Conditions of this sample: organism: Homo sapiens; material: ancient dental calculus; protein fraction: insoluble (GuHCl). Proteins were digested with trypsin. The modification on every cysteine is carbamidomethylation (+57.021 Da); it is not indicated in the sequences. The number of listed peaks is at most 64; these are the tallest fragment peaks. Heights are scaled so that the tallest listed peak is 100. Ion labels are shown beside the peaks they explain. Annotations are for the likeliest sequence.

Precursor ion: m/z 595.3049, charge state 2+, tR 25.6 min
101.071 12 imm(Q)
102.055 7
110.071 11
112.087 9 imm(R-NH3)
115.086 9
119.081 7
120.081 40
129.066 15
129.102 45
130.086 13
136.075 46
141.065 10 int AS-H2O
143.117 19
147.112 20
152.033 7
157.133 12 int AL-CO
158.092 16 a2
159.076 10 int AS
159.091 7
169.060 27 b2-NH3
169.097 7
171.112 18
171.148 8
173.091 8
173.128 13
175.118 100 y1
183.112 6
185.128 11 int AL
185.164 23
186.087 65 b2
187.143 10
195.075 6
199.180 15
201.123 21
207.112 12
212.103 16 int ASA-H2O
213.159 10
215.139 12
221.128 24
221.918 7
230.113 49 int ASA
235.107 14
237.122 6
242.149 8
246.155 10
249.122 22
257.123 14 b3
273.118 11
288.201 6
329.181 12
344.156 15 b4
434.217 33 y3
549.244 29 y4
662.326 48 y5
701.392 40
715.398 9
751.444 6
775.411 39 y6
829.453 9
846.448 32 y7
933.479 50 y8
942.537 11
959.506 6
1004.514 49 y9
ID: GQASALIDVCR 99%
Calculated monoisotopic mass: 1188.5921 Da
Precursor error: +2.6 ppm
Intensity explained: 51%
Backbone bonds with an ion: 8 of 10
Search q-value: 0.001
Precursor neutral mass: 1188.595 Da
Order not fixed by the main ion series: G1-Q2, V9-C10